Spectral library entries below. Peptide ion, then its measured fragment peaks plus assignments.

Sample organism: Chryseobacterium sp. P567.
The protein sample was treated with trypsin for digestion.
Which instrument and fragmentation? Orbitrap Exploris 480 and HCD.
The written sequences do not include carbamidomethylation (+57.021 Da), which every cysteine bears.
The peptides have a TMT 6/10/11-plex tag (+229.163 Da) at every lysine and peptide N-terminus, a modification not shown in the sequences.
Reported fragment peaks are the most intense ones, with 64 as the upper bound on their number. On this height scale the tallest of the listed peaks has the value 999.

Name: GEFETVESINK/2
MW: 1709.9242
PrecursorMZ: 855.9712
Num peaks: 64
110.071 65
175.119 106
175.156 54
176.160 56
185.111 73
188.160 71
202.078 926
230.170 999 tag ion
248.181 61
274.188 96
287.192 72 b1+
345.197 133
376.276 302 y1+
388.238 126 a2+
416.234 370 b2+
490.319 255 y2+
529.318 103
535.309 79 a3+
563.304 122 b3+
603.406 112 y3+
605.313 68
630.367 57
648.379 51
664.350 82 a4+
690.435 292 y4+
692.346 299 b4+
719.368 71
736.409 96
745.394 282
775.383 50 b5-H2O+
793.391 261 b5+
819.477 288 y5+
833.462 57
844.456 103
846.961 312 p-H2O++
864.465 60 a6+
867.452 82
892.460 231 b6+
918.547 177 y6+
966.519 379
975.499 134
993.511 51 a7+
1019.596 179 y7+
1021.502 286 b7+
1081.544 84
1090.526 80 b8-H2O+
1108.537 254 b8+
1148.628 115 y8+
1182.584 71
1203.617 106 b9-H2O+
1221.619 107 b9+
1295.702 168 y9+
1335.668 84 b10+
1336.659 85
1353.672 83
1366.718 66
1481.772 157
1535.783 77
1536.790 107
1538.801 57
1552.808 227
1553.803 519
1556.817 243
1557.795 67
P(correct): 99%